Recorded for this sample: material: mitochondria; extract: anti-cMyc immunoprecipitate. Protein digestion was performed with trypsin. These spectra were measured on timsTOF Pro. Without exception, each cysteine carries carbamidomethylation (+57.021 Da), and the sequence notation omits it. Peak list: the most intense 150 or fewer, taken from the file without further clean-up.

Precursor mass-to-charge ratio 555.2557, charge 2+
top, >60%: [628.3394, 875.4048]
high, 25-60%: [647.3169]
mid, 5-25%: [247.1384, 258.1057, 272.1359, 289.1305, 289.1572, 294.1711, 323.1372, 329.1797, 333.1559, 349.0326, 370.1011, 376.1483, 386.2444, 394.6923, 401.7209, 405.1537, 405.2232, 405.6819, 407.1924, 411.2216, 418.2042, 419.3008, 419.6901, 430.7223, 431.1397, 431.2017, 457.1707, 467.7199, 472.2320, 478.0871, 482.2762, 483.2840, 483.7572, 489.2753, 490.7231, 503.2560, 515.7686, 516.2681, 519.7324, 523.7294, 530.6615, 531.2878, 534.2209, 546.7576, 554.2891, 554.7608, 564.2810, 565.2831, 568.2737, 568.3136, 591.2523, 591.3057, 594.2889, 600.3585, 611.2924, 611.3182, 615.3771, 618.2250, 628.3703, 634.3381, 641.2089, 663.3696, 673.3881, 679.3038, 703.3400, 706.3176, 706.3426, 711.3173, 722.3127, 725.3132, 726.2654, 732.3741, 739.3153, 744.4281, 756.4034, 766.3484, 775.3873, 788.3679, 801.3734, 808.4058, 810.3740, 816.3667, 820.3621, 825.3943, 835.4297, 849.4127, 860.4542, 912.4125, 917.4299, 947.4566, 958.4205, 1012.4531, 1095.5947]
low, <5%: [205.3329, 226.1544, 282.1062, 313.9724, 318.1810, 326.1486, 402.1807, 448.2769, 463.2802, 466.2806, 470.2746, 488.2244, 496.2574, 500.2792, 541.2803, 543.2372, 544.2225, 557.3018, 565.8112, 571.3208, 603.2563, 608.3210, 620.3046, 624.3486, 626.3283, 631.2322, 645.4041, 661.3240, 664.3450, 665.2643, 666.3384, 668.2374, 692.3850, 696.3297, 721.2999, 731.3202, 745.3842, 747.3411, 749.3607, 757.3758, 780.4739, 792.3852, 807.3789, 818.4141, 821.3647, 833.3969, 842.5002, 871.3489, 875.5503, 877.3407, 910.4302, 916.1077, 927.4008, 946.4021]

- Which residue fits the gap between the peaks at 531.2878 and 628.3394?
  Gap of 97.0516 observed, consistent with residue mass 97.0528 for proline (P).

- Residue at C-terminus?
  Arginine, R.

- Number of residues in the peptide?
  A total of 9 residues.

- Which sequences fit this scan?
  1) AYSCPIENR | confident, 99%

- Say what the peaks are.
  272.1359 y2-NH3, 289.1572 y2, 394.6923 y6 2+, 418.2042 y3, 519.7324 y8 2+, 531.2878 y4, 611.3182 y5-NH3, 628.3394 y5, 788.3679 y6, 875.4048 y7

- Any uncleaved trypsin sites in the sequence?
  Missed sites: 0.

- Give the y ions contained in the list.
  y2, y3, y4, y5, y6, y7 and y8.

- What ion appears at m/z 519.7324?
  m/z 519.7324 is due to y8 2+, that is, the last 8 residues (YSCPIENR), charge 2+.

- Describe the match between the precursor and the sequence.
  By calculation the m/z is 555.2558, which means an error of -0.3 ppm.